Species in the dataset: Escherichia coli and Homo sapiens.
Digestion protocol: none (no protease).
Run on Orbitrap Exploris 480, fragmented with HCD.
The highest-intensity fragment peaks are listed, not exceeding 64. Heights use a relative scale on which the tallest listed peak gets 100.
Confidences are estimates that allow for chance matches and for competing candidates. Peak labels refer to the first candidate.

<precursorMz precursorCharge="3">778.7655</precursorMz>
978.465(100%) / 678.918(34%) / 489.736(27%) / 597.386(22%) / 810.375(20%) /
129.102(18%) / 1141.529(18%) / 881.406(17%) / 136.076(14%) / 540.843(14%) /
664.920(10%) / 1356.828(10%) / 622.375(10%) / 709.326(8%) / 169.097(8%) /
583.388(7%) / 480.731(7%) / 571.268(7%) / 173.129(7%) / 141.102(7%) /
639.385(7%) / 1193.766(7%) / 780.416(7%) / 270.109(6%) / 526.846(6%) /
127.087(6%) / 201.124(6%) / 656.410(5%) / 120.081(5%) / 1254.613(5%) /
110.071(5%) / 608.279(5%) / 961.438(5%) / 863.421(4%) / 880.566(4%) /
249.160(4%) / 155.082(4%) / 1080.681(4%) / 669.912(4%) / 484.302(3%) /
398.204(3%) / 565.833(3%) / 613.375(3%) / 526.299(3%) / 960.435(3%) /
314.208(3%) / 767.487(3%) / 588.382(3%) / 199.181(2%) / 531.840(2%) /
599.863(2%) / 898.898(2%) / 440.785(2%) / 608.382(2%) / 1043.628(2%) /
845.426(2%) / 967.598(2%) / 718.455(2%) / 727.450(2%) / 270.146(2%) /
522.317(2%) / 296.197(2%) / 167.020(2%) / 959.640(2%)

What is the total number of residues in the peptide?
A total of 21 residues.

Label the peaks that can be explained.
y9: 978.465
b12^2: 678.918
y9^2: 489.736
b11^2: 597.386
y7: 810.375
y10: 1141.529
y8: 881.406
imm(Y): 136.076
b10^2: 540.843
b12: 1356.828
y6: 709.326
PA internal: 169.097
y9-H2O^2: 480.731
y10^2: 571.268
LS-CO internal: 173.129
PA-CO internal: 141.102
b6: 639.385
b11: 1193.766
b3: 270.109
a2: 127.087
LS internal: 201.124
imm(F): 120.081
y11: 1254.613
y5: 608.279
y9-NH3: 961.438
b8: 880.566
b2: 155.082
b10: 1080.681
b12-H2O^2: 669.912
b9^2: 484.302
b4: 398.204
b5: 526.299
LSI internal: 314.208
b11-H2O^2: 588.382
b10-H2O^2: 531.840
b8^2: 440.785
b9: 967.598
b13^2: 727.450
PAT internal: 270.146
LSI-H2O internal: 296.197

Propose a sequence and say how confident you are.
GPDKKLKLSILYPATTGRNFD
Estimated confidence: high, 99%

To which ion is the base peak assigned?
m/z 978.465 is y9: the last 9 residues (PATTGRNFD), charge 1+.

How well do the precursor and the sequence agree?
Expected m/z 778.7654; deviation +0.1 ppm.

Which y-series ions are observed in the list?
y5, y6, y7, y8, y9, y10 and y11.